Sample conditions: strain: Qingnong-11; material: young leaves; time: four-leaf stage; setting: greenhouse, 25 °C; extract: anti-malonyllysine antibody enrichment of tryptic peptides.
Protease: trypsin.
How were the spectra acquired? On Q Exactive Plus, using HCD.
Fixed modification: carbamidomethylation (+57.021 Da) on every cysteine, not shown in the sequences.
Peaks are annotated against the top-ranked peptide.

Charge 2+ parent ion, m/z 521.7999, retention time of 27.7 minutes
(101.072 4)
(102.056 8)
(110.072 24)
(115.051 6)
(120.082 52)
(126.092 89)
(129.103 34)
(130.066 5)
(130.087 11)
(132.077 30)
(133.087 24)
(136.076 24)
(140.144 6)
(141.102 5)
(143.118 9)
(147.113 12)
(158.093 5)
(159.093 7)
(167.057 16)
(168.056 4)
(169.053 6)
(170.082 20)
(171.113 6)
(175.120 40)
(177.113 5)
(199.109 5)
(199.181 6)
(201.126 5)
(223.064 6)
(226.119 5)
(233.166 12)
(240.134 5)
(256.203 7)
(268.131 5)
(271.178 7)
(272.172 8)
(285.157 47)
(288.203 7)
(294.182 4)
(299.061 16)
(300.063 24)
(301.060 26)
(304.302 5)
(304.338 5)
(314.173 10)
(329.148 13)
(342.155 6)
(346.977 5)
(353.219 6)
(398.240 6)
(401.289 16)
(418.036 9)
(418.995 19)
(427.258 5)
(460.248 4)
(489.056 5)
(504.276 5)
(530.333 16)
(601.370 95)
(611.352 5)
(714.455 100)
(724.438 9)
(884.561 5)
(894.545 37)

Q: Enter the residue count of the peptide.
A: Residues: 8.

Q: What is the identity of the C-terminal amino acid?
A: R, that is, arginine.

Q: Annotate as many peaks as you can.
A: y1 at 175.120, y2 at 288.203, y3 at 401.289, y4 at 530.333, y5 at 601.370, y6 at 714.455, b2 at 329.148, y1-NH3 at 158.093, y2-NH3 at 271.178, IAE internal at 314.173, IAEL internal at 427.258, Imm-E at 102.056

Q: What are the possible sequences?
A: NK(+86.00)IAELLR
P(correct): 0.98
Alternatives: none in contention

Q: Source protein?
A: Heat shock protein 81-1 (HSP81-1_2, A0A317Y293), residues 429 to 436 (other genes whose proteins hold it: 2).

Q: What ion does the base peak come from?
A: The ion at m/z 714.455 is y6, corresponding to the last 6 residues (IAELLR), charge 1+.

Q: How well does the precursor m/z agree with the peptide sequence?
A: Referenced to the computed m/z of 521.7982, the error is +3.2 ppm.

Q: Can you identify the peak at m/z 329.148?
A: Ion b2 is the peak at m/z 329.148: the first 2 residues (NK), charge 1+.